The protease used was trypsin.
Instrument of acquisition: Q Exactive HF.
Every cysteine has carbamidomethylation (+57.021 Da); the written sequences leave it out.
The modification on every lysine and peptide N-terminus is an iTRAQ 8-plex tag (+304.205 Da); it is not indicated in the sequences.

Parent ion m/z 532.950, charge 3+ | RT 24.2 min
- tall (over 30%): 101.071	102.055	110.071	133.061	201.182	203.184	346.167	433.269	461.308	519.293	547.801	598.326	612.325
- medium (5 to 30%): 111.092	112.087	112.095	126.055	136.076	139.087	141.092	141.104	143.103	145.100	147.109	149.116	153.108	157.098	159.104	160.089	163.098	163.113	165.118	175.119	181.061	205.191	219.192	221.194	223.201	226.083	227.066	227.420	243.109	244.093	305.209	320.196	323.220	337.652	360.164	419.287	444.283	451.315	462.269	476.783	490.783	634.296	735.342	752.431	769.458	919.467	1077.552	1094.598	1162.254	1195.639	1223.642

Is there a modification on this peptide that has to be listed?
None.

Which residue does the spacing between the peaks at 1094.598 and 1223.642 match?
The distance between the peaks is 129.044, which fits the residue mass of glutamate (E), 129.043.

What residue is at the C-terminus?
Asparagine [N].

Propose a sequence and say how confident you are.
#1 RPPGGPGGGGELQN, almost certain

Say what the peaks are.
133.061 y1, 461.308 b1, 769.458 b5, 462.269 b7^2+, 490.783 b8^2+, 519.293 b9^2+, 1094.598 b10, 547.801 b10^2+, 1223.642 b11, 612.325 b11^2+, 243.109 y2-H2O, 244.093 y2-NH3, 752.431 b5-NH3, 1195.639 a11, 101.071 Imm-Q, 102.055 Imm-E, 112.087 Imm-R-NH3

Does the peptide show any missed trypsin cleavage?
The peptide contains none.